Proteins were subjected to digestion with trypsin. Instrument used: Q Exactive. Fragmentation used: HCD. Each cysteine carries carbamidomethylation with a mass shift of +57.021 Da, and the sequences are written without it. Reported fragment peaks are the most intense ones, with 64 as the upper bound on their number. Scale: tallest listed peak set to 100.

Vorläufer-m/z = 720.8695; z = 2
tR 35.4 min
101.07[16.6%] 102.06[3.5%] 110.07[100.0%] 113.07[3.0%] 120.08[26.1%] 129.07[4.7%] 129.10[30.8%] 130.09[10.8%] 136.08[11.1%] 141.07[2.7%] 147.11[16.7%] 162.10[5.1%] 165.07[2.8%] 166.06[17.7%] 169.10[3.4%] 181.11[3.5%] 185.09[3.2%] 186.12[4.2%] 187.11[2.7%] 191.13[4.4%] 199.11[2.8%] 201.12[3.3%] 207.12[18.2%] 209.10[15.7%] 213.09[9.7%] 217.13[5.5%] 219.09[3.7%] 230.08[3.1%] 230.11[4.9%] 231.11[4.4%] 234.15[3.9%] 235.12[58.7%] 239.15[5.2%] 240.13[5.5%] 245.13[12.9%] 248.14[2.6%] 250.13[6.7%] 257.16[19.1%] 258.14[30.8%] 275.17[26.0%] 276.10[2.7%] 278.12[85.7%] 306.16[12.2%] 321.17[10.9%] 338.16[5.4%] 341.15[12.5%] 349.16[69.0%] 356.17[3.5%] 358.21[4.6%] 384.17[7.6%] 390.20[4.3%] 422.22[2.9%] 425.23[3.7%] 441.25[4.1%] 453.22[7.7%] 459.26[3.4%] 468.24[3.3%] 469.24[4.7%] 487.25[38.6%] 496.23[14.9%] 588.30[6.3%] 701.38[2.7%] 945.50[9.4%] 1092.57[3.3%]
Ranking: {"(carb)-PHAFPFLTPDQK": "85%"}
PTMs: carbamylation on the N-terminus; Precursor neutral mass: 1439.724 Da; Residues the ladder does not order: P5-F6
What each peak is: {"101.07": "imm(Q)", "110.07": "imm(H)", "113.07": "a1", "120.08": "imm(F)", "129.10": "y1-H2O", "130.09": "y1-NH3", "141.07": "b1", "147.11": "y1", "181.11": "internal HA-CO", "185.09": "internal PD-CO", "199.11": "internal TP", "209.10": "internal HA", "213.09": "internal PD", "217.13": "internal FP-CO", "245.13": "internal FP", "250.13": "a2", "257.16": "y2-H2O", "258.14": "y2-NH3", "275.17": "y2", "278.12": "b2", "321.17": "a3", "341.15": "internal PDQ", "349.16": "b3", "356.17": "internal HAF", "358.21": "internal PFL", "390.20": "y3", "453.22": "internal HAFP", "459.26": "internal PFLT", "468.24": "a4", "469.24": "y4-H2O", "487.25": "y4", "496.23": "b4", "588.30": "y5", "701.38": "y6", "945.50": "y8", "1092.57": "y9"}